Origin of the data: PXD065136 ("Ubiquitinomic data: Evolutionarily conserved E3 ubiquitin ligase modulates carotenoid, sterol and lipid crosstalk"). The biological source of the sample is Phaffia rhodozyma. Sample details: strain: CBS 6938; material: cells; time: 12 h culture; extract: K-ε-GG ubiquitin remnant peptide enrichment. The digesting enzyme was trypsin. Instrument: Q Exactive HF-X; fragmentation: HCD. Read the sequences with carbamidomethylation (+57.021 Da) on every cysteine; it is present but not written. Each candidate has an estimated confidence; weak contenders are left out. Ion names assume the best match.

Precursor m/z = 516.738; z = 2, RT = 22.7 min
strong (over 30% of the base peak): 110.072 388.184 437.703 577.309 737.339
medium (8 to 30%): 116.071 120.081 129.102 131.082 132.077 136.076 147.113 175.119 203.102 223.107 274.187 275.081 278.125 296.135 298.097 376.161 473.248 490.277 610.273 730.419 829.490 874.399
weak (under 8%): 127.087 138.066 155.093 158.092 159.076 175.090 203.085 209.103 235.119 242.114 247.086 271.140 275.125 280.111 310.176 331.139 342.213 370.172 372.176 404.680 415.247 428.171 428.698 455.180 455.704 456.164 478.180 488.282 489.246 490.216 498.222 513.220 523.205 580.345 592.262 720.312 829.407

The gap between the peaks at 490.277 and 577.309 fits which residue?
The distance between the peaks is 87.032, which fits the residue mass of serine (S), 87.032.

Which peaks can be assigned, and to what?
* 110.072 = H immonium
* 120.081 = F immonium
* 131.082 = a2
* 158.092 = y1-NH3
* 159.076 = b2
* 175.119 = y1
* 209.103 = internal AH
* 278.125 = b3-H2O
* 296.135 = b3
* 298.097 = internal HC
* 428.171 = a4
* 428.698 = y7-H2O++
* 437.703 = y7++
* 456.164 = b4
* 473.248 = y4-NH3
* 490.277 = y4
* 577.309 = y5
* 720.312 = y6-NH3
* 737.339 = y6
* 874.399 = y7

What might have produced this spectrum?
SAHCSPAFR
Chance of being right: 99%

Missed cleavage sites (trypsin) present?
Count: 0.

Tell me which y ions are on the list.
y1, y4, y5, y6 and y7.